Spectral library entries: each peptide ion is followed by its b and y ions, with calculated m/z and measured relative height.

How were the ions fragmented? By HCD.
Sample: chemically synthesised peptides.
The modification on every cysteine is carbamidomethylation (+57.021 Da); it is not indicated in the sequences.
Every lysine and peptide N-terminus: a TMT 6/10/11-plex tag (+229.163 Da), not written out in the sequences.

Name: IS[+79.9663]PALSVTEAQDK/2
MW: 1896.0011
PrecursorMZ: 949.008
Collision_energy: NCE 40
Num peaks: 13
343.254 380 b1
376.276 999 y1
491.303 190 y2
510.253 50 b2
619.361 150 y3
678.343 40 b4
690.398 220 y4
819.441 90 y5
920.489 120 y6
1019.557 50 y7
1106.589 90 y8
1219.673 40 y9
1387.763 60 y11

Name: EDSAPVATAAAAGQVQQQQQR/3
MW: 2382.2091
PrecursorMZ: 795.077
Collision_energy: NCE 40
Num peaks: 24
175.119 160 y1
303.178 60 y2
359.213 30 b1
431.236 70 y3
474.240 90 b2
559.295 90 y4
561.272 120 b3
632.309 999 b4
687.353 90 y5
729.362 70 b5
815.412 210 y6
828.430 310 b6
899.467 180 b7
914.480 130 y7
1000.515 60 b8
1042.539 60 y8
1071.552 40 b9
1099.560 250 y9
1142.589 30 b10
1170.597 130 y10
1241.635 90 y11
1312.672 70 y12
1383.709 10 y13
1484.756 10 y14

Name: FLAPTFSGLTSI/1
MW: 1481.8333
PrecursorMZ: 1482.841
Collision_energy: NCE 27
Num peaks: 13
377.239 120 b1
490.323 300 b2
561.360 999 b3
658.413 60 b4
759.460 170 b5
906.529 260 b6
922.488 779 y9
993.561 440 b7
1050.582 120 b8
1106.609 70 y11
1163.666 380 b9
1264.714 240 b10
1351.746 200 b11

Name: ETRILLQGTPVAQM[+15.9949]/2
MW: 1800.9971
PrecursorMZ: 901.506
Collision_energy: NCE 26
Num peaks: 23
166.053 250 y1
294.112 280 y2
359.213 170 b1
365.149 390 y3
460.260 30 b2
542.340 50 b7²⁺
561.270 719 y5
616.362 50 b3
621.374 230 b9²⁺
662.318 50 y6
669.901 30 b10²⁺
719.435 390 b11²⁺
729.446 40 b4
754.954 519 b12²⁺
818.983 999 b13²⁺
842.530 130 b5
955.614 170 b6
960.482 40 y9
1083.672 170 b7
1140.694 40 b8
1241.741 310 b9
1437.863 110 b11
1508.900 90 b12